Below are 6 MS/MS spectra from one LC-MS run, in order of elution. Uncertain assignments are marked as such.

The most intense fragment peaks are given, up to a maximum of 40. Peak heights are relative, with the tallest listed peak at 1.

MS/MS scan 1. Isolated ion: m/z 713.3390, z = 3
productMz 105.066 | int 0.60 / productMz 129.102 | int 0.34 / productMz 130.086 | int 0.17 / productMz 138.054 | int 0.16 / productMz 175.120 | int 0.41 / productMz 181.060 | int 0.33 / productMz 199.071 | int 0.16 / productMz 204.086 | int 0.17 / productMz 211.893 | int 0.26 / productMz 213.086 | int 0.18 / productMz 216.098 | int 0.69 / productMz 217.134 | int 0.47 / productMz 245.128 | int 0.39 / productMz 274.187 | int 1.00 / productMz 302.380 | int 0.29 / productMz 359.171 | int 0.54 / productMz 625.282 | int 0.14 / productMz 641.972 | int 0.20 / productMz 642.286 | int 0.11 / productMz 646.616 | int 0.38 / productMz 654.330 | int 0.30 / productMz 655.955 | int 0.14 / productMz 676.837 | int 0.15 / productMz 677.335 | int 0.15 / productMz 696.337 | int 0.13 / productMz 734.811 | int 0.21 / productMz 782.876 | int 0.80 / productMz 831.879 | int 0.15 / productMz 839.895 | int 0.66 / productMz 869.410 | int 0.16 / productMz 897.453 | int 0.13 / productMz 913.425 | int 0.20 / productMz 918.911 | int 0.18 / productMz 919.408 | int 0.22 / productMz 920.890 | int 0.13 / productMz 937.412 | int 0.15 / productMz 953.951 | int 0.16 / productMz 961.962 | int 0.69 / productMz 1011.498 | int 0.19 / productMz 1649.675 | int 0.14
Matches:
1) SQPFNPDAAQANKN(+0.98)HQDVR | 0.90
Elemental formula: C89H136N30O32
Observed mass: 2136.995 Da
Order not fixed by the main ion series: S1-Q2, P6-D7, A8-A11, K13-N14, H15-D17
Marked peaks: y1 = 175.12, y2 = 274.19, y5 = 654.33, y7 = 897.45, y8 = 1011.50, y12++ = 676.84, y14++ = 782.88, y15++ = 839.90, y16++ = 913.43, y17++ = 961.96, b2 = 216.10, b2-NH3 = 199.07, PD internal = 213.09, PF-CO internal = 217.13, PF internal = 245.13, PFN internal = 359.17, PFNPDA internal = 642.29, y12++ iso1 = 677.34

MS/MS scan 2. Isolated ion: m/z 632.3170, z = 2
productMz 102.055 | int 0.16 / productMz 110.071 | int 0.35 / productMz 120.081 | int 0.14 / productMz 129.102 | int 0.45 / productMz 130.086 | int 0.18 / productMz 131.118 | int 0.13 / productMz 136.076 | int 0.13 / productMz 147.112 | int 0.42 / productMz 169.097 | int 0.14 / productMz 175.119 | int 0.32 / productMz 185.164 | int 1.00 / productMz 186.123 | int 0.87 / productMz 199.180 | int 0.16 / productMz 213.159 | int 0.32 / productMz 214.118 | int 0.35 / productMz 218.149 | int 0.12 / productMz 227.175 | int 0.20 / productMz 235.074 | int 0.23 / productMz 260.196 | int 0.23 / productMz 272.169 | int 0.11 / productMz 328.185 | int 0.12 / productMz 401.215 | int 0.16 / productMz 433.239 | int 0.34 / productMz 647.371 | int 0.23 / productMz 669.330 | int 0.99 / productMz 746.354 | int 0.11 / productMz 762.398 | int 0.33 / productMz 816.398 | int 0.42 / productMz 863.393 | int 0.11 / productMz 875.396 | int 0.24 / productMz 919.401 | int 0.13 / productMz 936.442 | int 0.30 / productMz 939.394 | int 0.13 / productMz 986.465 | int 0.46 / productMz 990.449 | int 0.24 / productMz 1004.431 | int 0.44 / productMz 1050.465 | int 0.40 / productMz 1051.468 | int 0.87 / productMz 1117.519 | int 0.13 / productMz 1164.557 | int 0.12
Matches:
1) VLDC(+71.04)DTISQAK | 0.90
Elemental formula: C52H90N14O20S
Observed mass: 1262.619 Da
Order not fixed by the main ion series: T6-I7, S8-Q9
Marked peaks: y1 = 147.11, y2 = 218.15, y4 = 433.24, y6 = 647.37, y7 = 762.40, y8 = 936.44, y9 = 1051.47, y10 = 1164.56, b2 = 213.16, b3 = 328.19, b10 = 1117.52, y1-H2O = 129.10, y1-NH3 = 130.09, a2 = 185.16

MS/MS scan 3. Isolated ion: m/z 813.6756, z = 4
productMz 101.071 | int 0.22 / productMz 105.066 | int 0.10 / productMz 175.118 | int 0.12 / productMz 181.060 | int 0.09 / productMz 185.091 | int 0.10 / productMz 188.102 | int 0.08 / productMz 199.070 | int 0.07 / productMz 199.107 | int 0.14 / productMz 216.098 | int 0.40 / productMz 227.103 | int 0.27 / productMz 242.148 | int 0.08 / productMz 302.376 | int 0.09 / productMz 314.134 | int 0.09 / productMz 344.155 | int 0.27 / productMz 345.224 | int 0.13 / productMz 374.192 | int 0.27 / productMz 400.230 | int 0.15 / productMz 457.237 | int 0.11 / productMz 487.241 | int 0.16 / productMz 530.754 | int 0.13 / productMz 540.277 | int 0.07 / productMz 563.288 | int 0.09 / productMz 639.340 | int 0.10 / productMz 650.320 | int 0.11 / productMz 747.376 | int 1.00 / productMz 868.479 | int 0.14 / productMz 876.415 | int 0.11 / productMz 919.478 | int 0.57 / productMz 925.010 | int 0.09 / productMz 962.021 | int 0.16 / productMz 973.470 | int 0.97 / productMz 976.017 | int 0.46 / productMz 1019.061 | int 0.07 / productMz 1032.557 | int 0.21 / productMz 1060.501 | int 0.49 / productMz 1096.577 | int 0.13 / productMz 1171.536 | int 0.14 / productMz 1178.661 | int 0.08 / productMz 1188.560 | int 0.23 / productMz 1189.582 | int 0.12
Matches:
1) SQQLTVSAAQKPRPSSGNLLQSPEPSYGPAR | 0.90
Elemental formula: C139H227N43O47
Observed mass: 3250.673 Da
Order not fixed by the main ion series: S1-Q2, T5-N18, G28-A30
Marked peaks: y1 = 175.12, y4 = 400.23, y5 = 563.29, y6 = 650.32, y7 = 747.38, y7++ = 374.19, y8 = 876.42, y9 = 973.47, y9++ = 487.24, y10 = 1060.50, y10++ = 530.75, y11 = 1188.56, b2 = 216.10, b3 = 344.16, b4 = 457.24, b18++ = 919.48, b19++ = 976.02, b20++ = 1032.56, b21++ = 1096.58, y11-NH3 = 1171.54, b2-NH3 = 199.07, b5-H2O = 540.28, b6-H2O = 639.34, a2 = 188.10, PS internal = 185.09, PE-CO internal = 199.11, PE internal = 227.10, QL internal = 242.15, SPE internal = 314.13, imm. Q = 101.07, y11 iso1 = 1189.58

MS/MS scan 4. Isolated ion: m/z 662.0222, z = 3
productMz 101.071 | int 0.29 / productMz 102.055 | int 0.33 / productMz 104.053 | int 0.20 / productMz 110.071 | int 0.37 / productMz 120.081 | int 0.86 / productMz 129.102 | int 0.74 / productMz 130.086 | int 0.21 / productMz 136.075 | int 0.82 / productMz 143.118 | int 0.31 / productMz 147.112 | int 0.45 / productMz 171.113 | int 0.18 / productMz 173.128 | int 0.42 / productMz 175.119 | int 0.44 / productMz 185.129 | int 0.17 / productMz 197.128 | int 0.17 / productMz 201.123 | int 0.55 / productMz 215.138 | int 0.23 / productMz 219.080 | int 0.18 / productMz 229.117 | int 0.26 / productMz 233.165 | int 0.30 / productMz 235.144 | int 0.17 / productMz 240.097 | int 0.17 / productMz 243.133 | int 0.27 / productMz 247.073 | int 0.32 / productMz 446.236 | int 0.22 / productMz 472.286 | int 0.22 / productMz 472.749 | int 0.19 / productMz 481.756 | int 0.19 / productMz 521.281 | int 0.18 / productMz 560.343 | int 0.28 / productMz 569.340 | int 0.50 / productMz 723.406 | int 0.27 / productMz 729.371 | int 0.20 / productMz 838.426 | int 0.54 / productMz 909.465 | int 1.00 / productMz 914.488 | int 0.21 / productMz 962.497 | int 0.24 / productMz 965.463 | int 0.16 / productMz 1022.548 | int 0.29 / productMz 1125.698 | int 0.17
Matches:
1) K(+27.99)HQVLEQALADYAQTIK | 0.40
2) (+27.99)-KHQVLEQALADYAQTIK | 0.25
3) anything else | 0.35
Observed mass: 1983.045 Da
Marked peaks, taking the likeliest candidate: y1 = 147.11, y5 = 560.34, y6 = 723.41, y7 = 838.43, y8 = 909.47, y9 = 1022.55, y16++ = 914.49, b4 = 521.28, b7++ = 446.24, b8 = 962.50, b8++ = 481.76, y1-NH3 = 130.09, b8-H2O++ = 472.75, a1 = 129.10, AL internal = 185.13, TI-H2O internal = 197.13, TI internal = 215.14, LE internal = 243.13, imm. Q = 101.07, imm. E = 102.06, imm. H = 110.07, imm. Y = 136.08

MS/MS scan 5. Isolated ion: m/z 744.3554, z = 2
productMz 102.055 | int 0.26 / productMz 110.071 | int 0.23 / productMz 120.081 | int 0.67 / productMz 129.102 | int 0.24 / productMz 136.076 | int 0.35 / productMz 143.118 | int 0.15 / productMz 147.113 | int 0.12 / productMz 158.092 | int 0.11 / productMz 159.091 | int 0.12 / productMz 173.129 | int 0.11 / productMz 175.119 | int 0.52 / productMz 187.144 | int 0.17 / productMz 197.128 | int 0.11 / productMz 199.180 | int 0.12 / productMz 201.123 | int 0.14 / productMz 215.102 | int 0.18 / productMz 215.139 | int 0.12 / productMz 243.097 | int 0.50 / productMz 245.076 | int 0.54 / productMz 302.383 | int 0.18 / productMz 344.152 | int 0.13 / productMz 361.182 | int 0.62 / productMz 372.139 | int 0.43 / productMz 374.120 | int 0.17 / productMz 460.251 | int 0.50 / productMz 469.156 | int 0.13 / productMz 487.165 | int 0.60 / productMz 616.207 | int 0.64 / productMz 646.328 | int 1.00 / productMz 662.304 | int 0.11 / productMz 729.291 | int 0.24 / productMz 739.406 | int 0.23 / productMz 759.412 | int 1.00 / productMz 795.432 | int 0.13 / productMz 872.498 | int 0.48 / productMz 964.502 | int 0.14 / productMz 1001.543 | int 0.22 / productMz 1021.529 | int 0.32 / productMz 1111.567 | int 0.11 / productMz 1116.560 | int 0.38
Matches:
1) (+27.99)-DVEDEILWVGER | 0.90
Elemental formula: C65H98N16O24
Observed mass: 1486.696 Da
Order not fixed by the main ion series: D1-V2, G10-E11
Marked peaks: y1 = 175.12, y3 = 361.18, y4 = 460.25, y5 = 646.33, y6 = 759.41, y7 = 872.50, y8 = 1001.54, y9 = 1116.56, b2 = 243.10, b3 = 372.14, b4 = 487.17, b5 = 616.21, b6 = 729.29, y1-NH3 = 158.09, b4-H2O = 469.16, a2 = 215.10, ED internal = 245.08, EDE internal = 374.12, imm. E = 102.06, imm. W = 159.09

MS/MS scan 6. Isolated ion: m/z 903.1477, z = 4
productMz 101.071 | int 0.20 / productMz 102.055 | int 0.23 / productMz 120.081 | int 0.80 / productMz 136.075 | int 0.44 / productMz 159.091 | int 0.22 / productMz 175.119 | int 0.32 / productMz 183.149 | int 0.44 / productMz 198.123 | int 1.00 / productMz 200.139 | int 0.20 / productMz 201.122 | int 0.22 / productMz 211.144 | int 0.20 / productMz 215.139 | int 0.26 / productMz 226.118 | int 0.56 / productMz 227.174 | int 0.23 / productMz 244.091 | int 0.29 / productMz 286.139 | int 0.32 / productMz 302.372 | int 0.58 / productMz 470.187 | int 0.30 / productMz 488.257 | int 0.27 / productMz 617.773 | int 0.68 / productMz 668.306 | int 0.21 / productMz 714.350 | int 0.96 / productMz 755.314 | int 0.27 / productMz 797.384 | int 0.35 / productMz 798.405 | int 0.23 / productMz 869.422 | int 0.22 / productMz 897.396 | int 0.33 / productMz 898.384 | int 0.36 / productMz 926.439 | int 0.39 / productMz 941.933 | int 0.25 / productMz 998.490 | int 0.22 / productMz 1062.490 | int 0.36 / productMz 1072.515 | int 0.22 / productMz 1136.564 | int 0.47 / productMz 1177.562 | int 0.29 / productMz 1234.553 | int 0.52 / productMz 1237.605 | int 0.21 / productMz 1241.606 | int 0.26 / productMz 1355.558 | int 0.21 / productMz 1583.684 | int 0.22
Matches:
1) LTYSQEMC(+57.02)DNIQDMLGDLFTPIET(+79.97)PEAQNR | 0.90
Elemental formula: C149H234N39O57PS3
Observed mass: 3608.562 Da
Order not fixed by the main ion series: L1-T2, Y3-I11, Q12-F19, P21-T24, P25-E26, A27-N29
Marked peaks: y1 = 175.12, y4 = 488.26, y6 = 714.35, y10 = 1234.55, y10++ = 617.77, y11++ = 668.31, b2 = 215.14, b11 = 1355.56, y7-H3PO4 = 797.38, y8-H3PO4 = 926.44, y10-H3PO4 = 1136.56, y11-H3PO4 = 1237.61, PI-CO internal = 183.15, PI internal = 211.14, QD internal = 244.09, LGD internal = 286.14, imm. Q = 101.07, imm. E = 102.06, imm. F = 120.08, imm. Y = 136.08

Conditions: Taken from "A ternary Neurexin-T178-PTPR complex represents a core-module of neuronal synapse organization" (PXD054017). Organisms in this study: Mus musculus and Rattus norvegicus. Experimental condition: material: brain membrane fraction; treatment: none (input membranes); method: Q Exactive HF-X, HCD top25. Digestion protease: trypsin. Fragmentation | HCD.